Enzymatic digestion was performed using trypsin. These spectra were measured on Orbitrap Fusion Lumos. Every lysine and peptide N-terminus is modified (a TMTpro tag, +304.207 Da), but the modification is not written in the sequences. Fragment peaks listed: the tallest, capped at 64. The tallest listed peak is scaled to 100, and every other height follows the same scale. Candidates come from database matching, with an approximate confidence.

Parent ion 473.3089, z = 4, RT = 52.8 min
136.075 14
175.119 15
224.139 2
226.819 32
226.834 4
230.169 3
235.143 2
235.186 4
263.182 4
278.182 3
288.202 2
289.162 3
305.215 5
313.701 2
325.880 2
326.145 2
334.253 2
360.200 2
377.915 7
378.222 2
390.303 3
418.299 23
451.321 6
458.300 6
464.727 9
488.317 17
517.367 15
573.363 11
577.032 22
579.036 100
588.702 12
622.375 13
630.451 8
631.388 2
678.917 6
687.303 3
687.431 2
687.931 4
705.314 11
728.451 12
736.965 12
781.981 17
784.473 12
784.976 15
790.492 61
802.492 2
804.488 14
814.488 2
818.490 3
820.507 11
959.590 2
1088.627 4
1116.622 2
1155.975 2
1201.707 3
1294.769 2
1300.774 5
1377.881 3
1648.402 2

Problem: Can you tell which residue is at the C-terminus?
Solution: Arginine, i.e. R.

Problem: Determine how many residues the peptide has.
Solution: 11 residues.

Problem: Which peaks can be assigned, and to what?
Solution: 175.119 = y1, 288.202 = y2, 305.215 = whole tag, 325.880 = y6(3+), 377.915 = y7(3+), 390.303 = a1, 418.299 = b1, 458.300 = b5(2+), 488.317 = y6(2+), 517.367 = b2, 622.375 = y8-NH3(2+), 630.451 = b3, 678.917 = y9-NH3(2+), 687.431 = y9(2+), 728.451 = y10-NH3(2+), 736.965 = y10(2+)

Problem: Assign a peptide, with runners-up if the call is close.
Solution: IVIERPAKSIR, 99%

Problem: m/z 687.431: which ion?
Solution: m/z 687.431 represents y9(2+), namely the last 9 residues (IERPAKSIR), charge 2+.

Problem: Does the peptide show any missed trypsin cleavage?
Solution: missed=1; after K8.

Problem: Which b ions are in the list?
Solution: b1, b2, b3 and b5.